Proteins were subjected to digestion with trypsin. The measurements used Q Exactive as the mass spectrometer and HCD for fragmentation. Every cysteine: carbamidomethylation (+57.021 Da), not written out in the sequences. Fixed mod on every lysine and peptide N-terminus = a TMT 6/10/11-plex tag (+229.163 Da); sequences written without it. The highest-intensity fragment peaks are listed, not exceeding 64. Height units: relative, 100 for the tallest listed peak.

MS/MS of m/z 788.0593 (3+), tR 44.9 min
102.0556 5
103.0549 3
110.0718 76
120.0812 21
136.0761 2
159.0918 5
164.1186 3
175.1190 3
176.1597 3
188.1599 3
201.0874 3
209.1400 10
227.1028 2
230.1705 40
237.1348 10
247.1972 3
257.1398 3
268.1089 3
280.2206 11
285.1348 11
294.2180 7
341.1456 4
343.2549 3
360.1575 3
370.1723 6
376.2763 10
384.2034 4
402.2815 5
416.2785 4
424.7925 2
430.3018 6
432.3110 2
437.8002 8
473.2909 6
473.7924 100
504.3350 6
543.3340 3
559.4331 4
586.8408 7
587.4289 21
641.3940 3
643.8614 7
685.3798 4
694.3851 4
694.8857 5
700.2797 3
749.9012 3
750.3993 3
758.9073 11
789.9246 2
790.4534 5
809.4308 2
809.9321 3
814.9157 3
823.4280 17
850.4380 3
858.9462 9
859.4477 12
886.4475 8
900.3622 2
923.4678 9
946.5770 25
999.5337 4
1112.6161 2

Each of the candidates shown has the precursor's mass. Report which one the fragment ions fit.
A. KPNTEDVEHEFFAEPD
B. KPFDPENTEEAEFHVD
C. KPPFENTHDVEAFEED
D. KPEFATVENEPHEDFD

Answer: B
b and y ions that find a matching peak: 2 for A, 13 for B, 2 for C and 2 for D.

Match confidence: 99%
Peak identities: 102.0556 -> Imm-E, 110.0718 -> Imm-H, 120.0812 -> Imm-F, 201.0874 -> internal EA, 209.1400 -> internal HV-CO, 227.1028 -> internal PE, 230.1705 -> whole tag, 237.1348 -> internal HV, 257.1398 -> internal FH-CO, 285.1348 -> internal FH, 294.2180 -> b1 2+, 341.1456 -> internal PEN, 360.1575 -> internal PFD, 370.1723 -> y3, 384.2034 -> internal FHV, 416.2785 -> b3 2+, 473.7924 -> b4 2+, 559.4331 -> a1, 586.8408 -> b6 2+, 587.4289 -> b1, 643.8614 -> b7 2+, 685.3798 -> b8-H2O 2+, 694.3851 -> b8 2+, 694.8857 -> b8 2+ isotope, 700.2797 -> y12-NH3 2+, 749.9012 -> b9-H2O 2+, 750.3993 -> b9-NH3 2+, 758.9073 -> b9 2+, 814.9157 -> b10-NH3 2+, 823.4280 -> b10 2+, 850.4380 -> b11-NH3 2+, 858.9462 -> b11 2+, 859.4477 -> b11 2+ isotope, 923.4678 -> b12 2+, 946.5770 -> b4